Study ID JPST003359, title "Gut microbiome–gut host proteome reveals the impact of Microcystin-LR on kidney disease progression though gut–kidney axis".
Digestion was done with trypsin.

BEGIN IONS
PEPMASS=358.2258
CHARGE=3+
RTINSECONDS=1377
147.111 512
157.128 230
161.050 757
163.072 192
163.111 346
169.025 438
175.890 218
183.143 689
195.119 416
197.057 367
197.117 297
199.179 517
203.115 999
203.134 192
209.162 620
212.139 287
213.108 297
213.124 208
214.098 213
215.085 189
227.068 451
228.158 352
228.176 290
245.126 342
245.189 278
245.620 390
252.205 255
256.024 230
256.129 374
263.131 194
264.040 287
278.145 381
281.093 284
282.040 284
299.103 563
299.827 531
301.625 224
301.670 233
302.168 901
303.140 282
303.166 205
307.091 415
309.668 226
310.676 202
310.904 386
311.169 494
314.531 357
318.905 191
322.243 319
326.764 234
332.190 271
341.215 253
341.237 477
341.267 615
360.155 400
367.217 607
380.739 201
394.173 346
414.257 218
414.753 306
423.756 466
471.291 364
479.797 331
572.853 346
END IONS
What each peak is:
147.11 → y(1)
228.16 → y(4)-NH3++
341.27 → b(3)
414.26 → b(7)++
471.29 → y(8)-H2O++
Likeliest peptide: IKVMELLVK
Confidence: probable
Mods: none
Intensity explained: 9%
Bonds covered: 3 of 8
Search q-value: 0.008
Measured neutral mass: 1071.656 Da